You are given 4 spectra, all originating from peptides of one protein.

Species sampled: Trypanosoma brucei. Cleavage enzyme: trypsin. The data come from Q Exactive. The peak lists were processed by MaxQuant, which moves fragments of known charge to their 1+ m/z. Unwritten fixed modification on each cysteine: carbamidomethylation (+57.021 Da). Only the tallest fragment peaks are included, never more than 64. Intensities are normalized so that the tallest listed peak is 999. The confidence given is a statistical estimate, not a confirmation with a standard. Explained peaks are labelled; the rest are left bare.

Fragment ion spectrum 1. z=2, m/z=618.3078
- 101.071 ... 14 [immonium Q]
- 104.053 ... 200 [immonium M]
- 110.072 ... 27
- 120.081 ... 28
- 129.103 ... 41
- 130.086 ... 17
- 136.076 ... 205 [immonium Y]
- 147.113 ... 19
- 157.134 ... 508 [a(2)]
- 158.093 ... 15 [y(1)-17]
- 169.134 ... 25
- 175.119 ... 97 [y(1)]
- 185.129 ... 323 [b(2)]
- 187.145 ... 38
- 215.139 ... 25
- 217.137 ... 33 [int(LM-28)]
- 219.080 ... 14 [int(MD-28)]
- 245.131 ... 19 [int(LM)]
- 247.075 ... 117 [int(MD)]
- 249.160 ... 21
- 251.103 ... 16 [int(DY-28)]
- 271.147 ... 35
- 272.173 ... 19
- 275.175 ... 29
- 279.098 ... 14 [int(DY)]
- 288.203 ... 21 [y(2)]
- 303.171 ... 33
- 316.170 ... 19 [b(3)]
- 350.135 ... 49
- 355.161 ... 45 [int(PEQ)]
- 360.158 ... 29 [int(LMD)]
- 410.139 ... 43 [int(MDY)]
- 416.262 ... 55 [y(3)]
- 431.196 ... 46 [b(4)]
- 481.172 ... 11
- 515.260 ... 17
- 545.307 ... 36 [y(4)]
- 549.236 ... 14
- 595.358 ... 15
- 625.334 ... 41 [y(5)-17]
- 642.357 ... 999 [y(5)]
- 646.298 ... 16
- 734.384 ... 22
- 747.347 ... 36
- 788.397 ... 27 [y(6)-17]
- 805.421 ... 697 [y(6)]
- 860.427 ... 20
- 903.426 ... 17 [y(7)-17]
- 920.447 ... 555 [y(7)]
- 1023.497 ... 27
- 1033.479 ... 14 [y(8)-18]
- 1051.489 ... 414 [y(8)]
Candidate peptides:
* ALMDYPEQIR | very strong

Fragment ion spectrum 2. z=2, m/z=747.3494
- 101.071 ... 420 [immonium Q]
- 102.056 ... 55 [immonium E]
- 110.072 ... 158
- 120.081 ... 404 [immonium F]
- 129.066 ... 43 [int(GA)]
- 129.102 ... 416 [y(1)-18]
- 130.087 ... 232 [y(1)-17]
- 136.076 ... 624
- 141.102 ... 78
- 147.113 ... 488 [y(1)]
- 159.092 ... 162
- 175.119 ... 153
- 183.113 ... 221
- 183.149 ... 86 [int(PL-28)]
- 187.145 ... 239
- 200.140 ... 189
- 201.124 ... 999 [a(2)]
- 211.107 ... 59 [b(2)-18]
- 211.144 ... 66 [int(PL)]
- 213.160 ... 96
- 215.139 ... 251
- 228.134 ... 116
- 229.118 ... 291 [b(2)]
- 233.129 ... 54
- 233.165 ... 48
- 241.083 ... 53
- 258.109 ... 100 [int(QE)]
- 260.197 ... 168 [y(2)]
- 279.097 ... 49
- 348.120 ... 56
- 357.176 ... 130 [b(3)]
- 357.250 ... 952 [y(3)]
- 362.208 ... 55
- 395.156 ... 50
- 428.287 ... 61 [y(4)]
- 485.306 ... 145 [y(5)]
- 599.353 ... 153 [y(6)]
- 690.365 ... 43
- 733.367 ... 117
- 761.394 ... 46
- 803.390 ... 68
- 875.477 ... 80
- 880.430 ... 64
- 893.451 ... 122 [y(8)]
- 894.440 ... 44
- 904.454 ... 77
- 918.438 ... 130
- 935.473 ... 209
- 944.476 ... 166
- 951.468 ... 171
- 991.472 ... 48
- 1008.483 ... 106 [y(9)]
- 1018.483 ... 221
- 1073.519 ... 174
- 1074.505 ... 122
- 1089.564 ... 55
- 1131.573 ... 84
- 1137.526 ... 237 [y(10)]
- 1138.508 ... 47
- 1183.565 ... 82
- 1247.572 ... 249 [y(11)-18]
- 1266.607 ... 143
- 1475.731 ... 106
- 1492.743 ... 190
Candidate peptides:
* DLQEDFM[Oxidation]NGAPLK | very strong

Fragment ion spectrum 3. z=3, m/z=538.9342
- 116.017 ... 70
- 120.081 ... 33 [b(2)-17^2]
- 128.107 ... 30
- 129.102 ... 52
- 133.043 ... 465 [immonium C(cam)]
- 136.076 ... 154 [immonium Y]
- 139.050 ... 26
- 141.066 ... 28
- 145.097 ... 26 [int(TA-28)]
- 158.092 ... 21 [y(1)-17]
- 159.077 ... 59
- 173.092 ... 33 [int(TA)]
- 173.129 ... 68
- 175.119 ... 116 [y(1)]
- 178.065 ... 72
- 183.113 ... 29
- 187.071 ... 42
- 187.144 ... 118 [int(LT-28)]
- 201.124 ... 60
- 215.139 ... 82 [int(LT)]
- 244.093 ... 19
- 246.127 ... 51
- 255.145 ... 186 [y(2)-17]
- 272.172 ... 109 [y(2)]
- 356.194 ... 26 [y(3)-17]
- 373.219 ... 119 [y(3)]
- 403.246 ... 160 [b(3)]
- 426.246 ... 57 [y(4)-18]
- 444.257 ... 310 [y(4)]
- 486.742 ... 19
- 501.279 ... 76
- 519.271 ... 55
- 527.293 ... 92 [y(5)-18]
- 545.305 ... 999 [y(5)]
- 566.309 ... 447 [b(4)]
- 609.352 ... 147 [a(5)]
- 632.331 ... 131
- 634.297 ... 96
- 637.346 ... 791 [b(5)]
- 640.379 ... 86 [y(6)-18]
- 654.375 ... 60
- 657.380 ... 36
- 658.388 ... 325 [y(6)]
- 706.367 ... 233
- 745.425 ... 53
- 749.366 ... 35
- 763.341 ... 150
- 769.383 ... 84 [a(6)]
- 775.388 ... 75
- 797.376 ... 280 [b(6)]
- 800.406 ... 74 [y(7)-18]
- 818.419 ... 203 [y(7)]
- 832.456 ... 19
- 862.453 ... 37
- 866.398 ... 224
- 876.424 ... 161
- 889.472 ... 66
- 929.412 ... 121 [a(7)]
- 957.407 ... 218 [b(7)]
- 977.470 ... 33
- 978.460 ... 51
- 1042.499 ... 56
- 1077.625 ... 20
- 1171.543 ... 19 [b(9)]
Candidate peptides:
* RVFYACCLTATPR | very strong

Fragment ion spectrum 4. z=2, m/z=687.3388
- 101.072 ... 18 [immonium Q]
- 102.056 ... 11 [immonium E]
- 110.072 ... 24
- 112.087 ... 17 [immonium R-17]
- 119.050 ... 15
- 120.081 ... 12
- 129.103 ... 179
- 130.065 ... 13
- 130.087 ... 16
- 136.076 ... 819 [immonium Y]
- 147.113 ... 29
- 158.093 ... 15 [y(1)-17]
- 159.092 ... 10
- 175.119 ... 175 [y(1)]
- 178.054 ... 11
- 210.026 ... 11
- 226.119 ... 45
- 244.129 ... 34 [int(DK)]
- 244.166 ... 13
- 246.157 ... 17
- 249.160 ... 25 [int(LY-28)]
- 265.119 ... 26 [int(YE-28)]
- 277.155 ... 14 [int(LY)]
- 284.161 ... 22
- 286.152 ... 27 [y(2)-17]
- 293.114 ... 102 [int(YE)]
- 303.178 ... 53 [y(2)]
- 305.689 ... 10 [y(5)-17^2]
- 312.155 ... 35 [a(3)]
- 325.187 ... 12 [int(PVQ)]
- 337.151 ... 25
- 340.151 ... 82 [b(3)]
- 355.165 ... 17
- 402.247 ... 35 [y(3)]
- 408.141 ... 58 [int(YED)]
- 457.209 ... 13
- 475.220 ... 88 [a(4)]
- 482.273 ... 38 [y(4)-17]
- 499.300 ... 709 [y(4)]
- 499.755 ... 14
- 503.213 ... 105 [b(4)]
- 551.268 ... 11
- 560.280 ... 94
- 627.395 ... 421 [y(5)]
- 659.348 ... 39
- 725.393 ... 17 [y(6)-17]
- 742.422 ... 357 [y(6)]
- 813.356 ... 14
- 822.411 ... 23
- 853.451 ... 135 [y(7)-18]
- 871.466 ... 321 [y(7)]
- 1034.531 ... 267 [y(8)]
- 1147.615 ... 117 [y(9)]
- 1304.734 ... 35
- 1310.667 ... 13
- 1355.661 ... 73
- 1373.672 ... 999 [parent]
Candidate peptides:
* [Gln->pyro-Glu]-QDLYEDKPVQR | very strong

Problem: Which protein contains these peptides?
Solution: Elongation factor 2 (Tb10.70.2650, Q38BE4).

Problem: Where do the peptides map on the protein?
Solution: ALMDYPEQIR (11-20), QDLYEDKPVQR (424-434), DLQEDFMNGAPLK (546-558), RVFYACCLTATPR (715-727).

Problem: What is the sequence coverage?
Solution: Coverage 6% (47/846 residues).